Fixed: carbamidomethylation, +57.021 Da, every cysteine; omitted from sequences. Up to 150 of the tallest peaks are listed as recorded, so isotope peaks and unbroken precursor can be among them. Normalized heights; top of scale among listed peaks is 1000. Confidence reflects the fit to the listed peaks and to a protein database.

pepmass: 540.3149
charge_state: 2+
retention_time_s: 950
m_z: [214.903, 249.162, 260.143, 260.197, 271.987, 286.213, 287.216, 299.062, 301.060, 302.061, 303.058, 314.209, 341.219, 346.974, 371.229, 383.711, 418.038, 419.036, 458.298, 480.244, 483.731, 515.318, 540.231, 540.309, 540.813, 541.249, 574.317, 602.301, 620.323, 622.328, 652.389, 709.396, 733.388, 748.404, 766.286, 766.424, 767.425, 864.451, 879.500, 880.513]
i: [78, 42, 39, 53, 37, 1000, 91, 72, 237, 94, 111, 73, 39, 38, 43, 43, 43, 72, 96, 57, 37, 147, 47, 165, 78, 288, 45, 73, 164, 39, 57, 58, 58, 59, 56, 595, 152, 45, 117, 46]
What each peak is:
m/z 260.20: y2 +LK
m/z 458.30: y4 +PT
m/z 515.32: y5 +G
m/z 652.39: y6 +H
m/z 709.40: y7 +G
m/z 766.42: y8 +G
m/z 383.71: y8++
m/z 879.50: y9 +I
m/z 314.21: b2 +K(+72.02)I
m/z 371.23: b3 +G
m/z 622.33: b6 +GHG
m/z 249.16: y5-H2O++
m/z 748.40: y8-H2O
m/z 286.21: a2
m/z 287.22: a2 M+1
m/z 767.43: y8 M+1
Peptide: K(+72.02)IGGHGPTLK, 75%
Precursor neutral mass: 1078.615 Da

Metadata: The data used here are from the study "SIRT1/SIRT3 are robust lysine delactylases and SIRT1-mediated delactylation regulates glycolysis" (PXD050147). The sample is from Homo sapiens. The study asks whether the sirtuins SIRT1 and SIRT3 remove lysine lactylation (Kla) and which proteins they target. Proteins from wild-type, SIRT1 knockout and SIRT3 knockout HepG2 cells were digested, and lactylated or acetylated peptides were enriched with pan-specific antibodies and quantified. Experimental condition: strain: HepG2; material: cells; health: hepatoblastoma; genotype: SIRT1 knockout; extract: lysine lactylation peptide enrichment (pan anti-Kla). Proteolysis was carried out with trypsin. For these measurements the instrument was Q Exactive HF and fragmentation was done by HCD.